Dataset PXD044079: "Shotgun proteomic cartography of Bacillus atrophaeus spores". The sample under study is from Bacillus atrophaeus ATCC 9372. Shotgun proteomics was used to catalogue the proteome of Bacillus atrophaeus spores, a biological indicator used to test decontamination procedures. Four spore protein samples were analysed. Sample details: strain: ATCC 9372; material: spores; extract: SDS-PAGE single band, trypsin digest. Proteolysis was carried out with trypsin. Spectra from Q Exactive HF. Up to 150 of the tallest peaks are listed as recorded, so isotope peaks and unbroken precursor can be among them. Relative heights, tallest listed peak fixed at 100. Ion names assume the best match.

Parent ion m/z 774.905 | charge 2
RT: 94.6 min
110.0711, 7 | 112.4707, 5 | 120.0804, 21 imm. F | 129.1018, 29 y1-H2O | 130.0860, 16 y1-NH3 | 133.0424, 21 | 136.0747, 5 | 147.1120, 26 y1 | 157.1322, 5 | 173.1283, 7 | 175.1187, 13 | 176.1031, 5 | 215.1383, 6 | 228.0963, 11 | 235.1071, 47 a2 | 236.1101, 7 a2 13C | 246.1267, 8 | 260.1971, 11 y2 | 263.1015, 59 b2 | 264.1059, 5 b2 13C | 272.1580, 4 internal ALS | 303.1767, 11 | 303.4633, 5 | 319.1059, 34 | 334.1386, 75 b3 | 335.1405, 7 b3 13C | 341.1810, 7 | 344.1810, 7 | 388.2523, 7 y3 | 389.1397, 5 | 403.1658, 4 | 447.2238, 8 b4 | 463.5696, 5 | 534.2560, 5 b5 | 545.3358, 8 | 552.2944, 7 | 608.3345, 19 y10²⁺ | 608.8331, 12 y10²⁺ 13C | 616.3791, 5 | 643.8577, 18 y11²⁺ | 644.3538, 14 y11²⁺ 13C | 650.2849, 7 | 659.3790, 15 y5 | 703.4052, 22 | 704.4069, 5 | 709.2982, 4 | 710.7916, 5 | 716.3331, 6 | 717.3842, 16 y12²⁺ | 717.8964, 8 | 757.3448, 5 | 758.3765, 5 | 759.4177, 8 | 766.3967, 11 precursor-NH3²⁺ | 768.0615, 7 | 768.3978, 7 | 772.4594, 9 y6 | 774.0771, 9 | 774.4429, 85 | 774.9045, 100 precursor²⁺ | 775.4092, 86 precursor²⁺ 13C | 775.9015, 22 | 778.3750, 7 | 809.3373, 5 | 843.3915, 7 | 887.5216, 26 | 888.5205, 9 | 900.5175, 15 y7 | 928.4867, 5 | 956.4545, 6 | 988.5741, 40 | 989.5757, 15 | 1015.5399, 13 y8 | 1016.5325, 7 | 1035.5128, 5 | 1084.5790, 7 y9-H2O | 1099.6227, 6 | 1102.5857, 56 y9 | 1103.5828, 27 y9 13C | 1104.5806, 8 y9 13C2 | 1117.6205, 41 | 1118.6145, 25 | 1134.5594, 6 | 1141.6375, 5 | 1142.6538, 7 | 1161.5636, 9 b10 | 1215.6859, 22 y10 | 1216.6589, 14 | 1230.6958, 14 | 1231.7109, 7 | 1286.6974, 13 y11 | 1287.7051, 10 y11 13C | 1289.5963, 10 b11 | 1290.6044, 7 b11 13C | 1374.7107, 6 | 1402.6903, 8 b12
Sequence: DFALSDQIRDQLK (confidence 0.99)
Modified residues: none
Chemical formula: C67H109N19O23
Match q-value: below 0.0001
Protein match: Cysteine--tRNA ligase (cysS, A0ABM5M3E5)
Residues: 435-447
Order not shown by the fragments: R9-D10